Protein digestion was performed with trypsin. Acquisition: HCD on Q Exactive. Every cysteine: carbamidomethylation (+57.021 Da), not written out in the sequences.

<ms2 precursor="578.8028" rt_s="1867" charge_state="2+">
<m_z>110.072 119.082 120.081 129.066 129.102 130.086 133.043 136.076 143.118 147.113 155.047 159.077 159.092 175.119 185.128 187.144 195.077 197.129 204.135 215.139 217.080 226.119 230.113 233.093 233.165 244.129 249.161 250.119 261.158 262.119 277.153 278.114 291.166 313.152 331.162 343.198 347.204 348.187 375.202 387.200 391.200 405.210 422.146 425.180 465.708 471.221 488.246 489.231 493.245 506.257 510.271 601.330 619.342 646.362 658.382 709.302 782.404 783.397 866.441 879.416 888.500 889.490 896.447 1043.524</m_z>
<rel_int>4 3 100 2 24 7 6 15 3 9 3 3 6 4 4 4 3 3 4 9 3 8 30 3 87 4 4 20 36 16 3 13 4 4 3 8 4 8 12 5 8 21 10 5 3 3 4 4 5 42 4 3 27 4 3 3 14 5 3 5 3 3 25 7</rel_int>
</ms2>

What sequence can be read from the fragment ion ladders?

Charge 2+ and m/z 578.8028 put the neutral mass of the precursor at 1155.591 Da.

y ladder as read from the C-terminus, with water plus a proton (19.018) as the base:
y1 147.113: +128.095 = K
y3 348.187: +201.074 = a gap that could be N + S
y4 405.210: +57.023 = G
y5 506.257: +101.047 = T
y6 619.342: +113.085 = L/I
y7 782.404: +163.062 = Y
y9 1043.524: +261.120 = a gap that could be F + N
MH+ exceeds the last y ion by 113.07, corresponding to L/I

The b ladder begins at 1.007 (a proton) and is read from the N-terminus:
b2 261.158: +260.151 = a gap that could be F + L/I
b3 375.202: +114.044 = N
b? 896.447: +521.245 = a stretch of undetermined residues
Mass difference, last b ion to MH+ minus H2O: 242.14 = a gap that could be E + L/I, or K + N

Between the cleavages of b 261.158 and y 1043.524, by the precursor mass: 147.08 = F
Between the cleavages of b 896.447 and y 348.187, by the precursor mass: 87.03 = S
Between the cleavages of b 896.447 and y 147.113, by the precursor mass: 114.05 = N

LFNYITGSNK, calculated mass 1155.592 Da, is the peptide that was matched. The ladders do not distinguish L from I.

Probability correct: 0.99
Peak identities: 120.08 [imm F], 233.17 [a2], 506.26 [y5], 261.16 [b2], 619.34 [y6], 896.45 [b8], 129.10 [y1-H2O], 405.21 [y4], 250.12 [internal-NY-CO], 262.12 [internal-FN], 136.08 [imm Y], 782.40 [y7], 278.11 [internal-NY], 375.20 [b3], 147.11 [y1], 215.14 [internal-IT], 391.20 [internal-NYI], 348.19 [y3], 1043.52 [y9], 130.09 [y1-NH3], 879.42 [b8-NH3], 425.18 [internal-FNY], 387.20 [y4-H2O], 488.25 [y5-H2O], 249.16 [internal-YI-CO], 347.20 [a3], 489.23 [y5-NH3], 244.13 [y2-NH3], 187.14 [internal-IT-CO], 159.08 [internal-TG], 601.33 [y6-H2O], 197.13 [internal-IT-H2O], 331.16 [y3-NH3], 277.15 [internal-YI]